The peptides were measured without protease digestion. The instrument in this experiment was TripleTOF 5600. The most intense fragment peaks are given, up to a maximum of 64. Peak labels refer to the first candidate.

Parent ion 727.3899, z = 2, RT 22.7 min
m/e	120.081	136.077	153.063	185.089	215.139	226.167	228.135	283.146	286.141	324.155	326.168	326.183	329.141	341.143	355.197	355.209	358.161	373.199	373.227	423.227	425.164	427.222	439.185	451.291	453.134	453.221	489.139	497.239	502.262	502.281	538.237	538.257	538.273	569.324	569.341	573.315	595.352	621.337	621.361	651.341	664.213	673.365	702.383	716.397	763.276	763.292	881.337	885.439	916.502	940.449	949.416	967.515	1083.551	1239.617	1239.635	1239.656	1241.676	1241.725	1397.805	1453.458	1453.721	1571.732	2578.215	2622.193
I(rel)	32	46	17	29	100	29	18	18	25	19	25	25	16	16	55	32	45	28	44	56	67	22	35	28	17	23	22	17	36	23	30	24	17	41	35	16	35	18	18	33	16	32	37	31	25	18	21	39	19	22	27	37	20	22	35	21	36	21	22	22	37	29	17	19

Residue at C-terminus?
V, that is, valine.

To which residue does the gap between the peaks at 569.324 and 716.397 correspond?
The gap comes to 147.073. The residue that fits is phenylalanine (F), residue mass 147.068.

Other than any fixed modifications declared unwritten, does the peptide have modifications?
No, none.

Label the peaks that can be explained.
215.139 [y2], 569.324 [y5], 716.397 [y6], 916.502 [y8], 1241.676 [y11], 621.337 [y11++], 439.185 [b4], 538.257 [b5], 885.439 [b8], 1239.617 [b11], 326.168 [y3-H2O], 185.089 [a2], 324.155 [int PPE], 355.197 [int PKE], 373.227 [int FPK], 423.227 [int PPEV], 427.222 [int PEVT], 502.262 [int FPKE], 120.081 [F immonium]

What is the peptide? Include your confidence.
- DPPEVTVFPKEPV | 99%

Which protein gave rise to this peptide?
HLA class II histocompatibility antigen, DP alpha 1 chain (HLA-DPA1, P20036), residues 116 to 128.